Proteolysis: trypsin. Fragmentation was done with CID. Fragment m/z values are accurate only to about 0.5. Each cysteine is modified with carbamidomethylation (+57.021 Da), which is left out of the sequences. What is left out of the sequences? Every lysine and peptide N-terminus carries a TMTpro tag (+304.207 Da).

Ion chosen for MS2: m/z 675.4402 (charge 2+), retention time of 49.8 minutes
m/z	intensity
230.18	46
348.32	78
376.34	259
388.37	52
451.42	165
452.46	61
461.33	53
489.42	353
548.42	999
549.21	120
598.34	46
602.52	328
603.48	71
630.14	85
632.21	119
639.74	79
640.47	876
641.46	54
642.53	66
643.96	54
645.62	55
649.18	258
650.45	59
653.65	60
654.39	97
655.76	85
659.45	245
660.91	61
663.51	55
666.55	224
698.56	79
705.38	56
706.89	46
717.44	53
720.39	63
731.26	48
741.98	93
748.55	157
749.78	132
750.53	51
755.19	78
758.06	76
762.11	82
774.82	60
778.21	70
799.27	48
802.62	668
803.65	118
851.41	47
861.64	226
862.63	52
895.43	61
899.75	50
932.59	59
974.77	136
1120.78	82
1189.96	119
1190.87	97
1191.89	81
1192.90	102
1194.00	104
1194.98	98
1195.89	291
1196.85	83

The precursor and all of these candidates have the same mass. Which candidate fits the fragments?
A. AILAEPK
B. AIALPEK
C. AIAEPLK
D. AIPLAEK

Best fit: A
Matched b and y ions: 10 for A, 6 for B, 6 for C and 6 for D.

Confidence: 0.95
Identified fragments: 348.32 is a1+; 376.34 is b1+; 451.42 is y1+; 452.46 is y1+ isotope; 461.33 is a2+; 489.42 is b2+; 548.42 is y2+; 602.52 is b3+; 603.48 is b3+ isotope; 645.62 is a4+; 659.45 is y3-H2O+; 666.55 is p-H2O++; 748.55 is y4+; 802.62 is b5+; 803.65 is b5+ isotope; 861.64 is y5+; 862.63 is y5+ isotope; 899.75 is b6+; 974.77 is y6+